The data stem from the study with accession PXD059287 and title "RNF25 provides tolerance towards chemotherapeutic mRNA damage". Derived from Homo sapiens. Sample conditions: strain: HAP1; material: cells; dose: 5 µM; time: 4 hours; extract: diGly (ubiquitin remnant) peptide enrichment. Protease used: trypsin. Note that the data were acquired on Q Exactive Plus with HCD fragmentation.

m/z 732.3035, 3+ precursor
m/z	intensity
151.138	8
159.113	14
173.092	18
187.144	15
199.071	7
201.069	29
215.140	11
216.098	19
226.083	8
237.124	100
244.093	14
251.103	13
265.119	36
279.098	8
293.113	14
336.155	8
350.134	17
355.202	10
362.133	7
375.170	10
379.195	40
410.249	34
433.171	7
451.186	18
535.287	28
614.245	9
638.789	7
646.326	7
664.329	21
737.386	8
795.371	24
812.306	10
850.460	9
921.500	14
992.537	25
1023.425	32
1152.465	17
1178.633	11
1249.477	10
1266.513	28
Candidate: TYADYESVNEC[+125.0477]MEGVC[+125.0477]K[+4.0251]
Conf.: strong, 90%
Could also be: nothing close
Protein: Enhancer of rudimentary homolog (ERH, P84090)
Observed mass: 2193.889 Da
Identified fragments: y1 at 151.138; internal-NE-CO at 216.098; internal-NE-H2O at 226.083; a2 at 237.124; internal-NE at 244.093; internal-DY-CO at 251.103; b2 at 265.119; internal-DY at 279.098; internal-YE at 293.113; b3 at 336.155; internal-YAD at 350.134; y2 at 379.195; b4-H2O at 433.171; b4 at 451.186; y4 at 535.287; b5 at 614.245; y5-H2O at 646.326; y5 at 664.329; y6 at 795.371; b7-H2O at 812.306; y7 at 1023.425; y8 at 1152.465; y9-NH3 at 1249.477; y9 at 1266.513